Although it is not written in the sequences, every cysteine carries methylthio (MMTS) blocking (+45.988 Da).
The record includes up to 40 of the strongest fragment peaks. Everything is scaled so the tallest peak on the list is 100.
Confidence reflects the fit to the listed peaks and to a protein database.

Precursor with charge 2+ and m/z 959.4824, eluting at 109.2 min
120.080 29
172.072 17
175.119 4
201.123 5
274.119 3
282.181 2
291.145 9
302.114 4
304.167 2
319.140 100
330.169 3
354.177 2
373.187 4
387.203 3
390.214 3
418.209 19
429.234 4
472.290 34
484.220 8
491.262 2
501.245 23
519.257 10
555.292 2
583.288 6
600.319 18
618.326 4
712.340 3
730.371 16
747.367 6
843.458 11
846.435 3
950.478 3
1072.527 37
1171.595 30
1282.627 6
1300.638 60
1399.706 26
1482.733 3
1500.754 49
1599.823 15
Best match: NGFVTVEVNDIEEPSLR
Reliability: 99%
Mass error: +1.2 ppm
Explained intensity: 94%
Bond coverage: 11 of 16
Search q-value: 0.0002
Neutral mass: 1916.950 Da
Order taken from the database: N1-G2, N9-D10, P14-L16
Peak annotations: b3 (319.14) | y11 (1300.64) | y13 (1500.75) | y9 (1072.53) | y4 (472.29) | y10 (1171.60) | immonium F (120.08) | y12 (1399.71) | b5-H2O (501.25) | b4 (418.21) | b6-H2O (600.32) | b2 (172.07) | y6 (730.37) | y14 (1599.82) | y7 (843.46) | b5 (519.26) | a3 (291.15) | b7 (747.37) | y11-H2O (1282.63) | int. VT (201.12) | y1 (175.12) | b3-NH3 (302.11) | b6 (618.33) | int. VTVE (429.23) | a4 (390.21) | precursor-H2O++ (950.48) | b8 (846.44) | y13-H2O (1482.73) | a5 (491.26) | int. GFV (304.17)

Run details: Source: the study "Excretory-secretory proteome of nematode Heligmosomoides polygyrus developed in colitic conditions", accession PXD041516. Sampled organism(s): Heligmosomoides polygyrus bakeri. Experimental condition: material: excretory-secretory products; time: L4 stage (6 days post infection). The digestion used trypsin. Which instrument? LTQ Orbitrap Elite.